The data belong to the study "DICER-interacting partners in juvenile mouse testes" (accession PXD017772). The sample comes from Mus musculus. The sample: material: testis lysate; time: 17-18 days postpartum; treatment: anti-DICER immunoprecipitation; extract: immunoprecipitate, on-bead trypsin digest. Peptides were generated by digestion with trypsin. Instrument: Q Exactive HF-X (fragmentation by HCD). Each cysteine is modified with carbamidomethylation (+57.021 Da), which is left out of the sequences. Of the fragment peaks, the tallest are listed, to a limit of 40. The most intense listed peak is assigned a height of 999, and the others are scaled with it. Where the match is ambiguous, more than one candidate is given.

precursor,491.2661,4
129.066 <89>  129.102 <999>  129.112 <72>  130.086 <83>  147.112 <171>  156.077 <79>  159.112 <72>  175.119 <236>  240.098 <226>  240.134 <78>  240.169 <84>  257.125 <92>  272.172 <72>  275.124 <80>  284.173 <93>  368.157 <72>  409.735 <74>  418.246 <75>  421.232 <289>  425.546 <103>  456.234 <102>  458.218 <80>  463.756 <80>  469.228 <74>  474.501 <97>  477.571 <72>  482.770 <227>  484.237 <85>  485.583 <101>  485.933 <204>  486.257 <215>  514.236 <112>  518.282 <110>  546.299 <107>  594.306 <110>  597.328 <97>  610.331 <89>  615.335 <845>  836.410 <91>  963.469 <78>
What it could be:
* KKPPQQQQQQQPPHHK (secure)
Calculated monoisotopic mass: 1961.0344 Da | Mass error: +0.5 ppm | Explained intensity: 53% | Cleavages seen: 9 of 15 | Source protein: Ankyrin repeat domain-containing protein 17 (Ankrd17, Q99NH0) | Location: 56-71 | Species: Mus musculus | Precursor neutral mass: 1961.035 Da
Ions assigned:
129.066 <89>[?]  129.102 <999>[b2²⁺]  129.112 <72>[?]  130.086 <83>[y1-NH3]  147.112 <171>[y1]  156.077 <79>[?]  159.112 <72>[?]  175.119 <236>[?]  240.098 <226>[?]  240.134 <78>[?]  240.169 <84>[b2-NH3]  257.125 <92>[internal-QQ]  272.172 <72>[?]  275.124 <80>[internal-HH]  284.173 <93>[y2]  368.157 <72>[?]  409.735 <74>[b7-NH3²⁺]  418.246 <75>[b7²⁺]  421.232 <289>[y3]  425.546 <103>[?]  456.234 <102>[?]  458.218 <80>[?]  463.756 <80>[?]  469.228 <74>[internal-PPHH]  474.501 <97>[?]  477.571 <72>[?]  482.770 <227>[?]  484.237 <85>[?]  485.583 <101>[?]  485.933 <204>[?]  486.257 <215>[?]  514.236 <112>[?]  518.282 <110>[y4]  546.299 <107>[b9²⁺]  594.306 <110>[?]  597.328 <97>[?]  610.331 <89>[b10²⁺]  615.335 <845>[y5]  836.410 <91>[?]  963.469 <78>[?]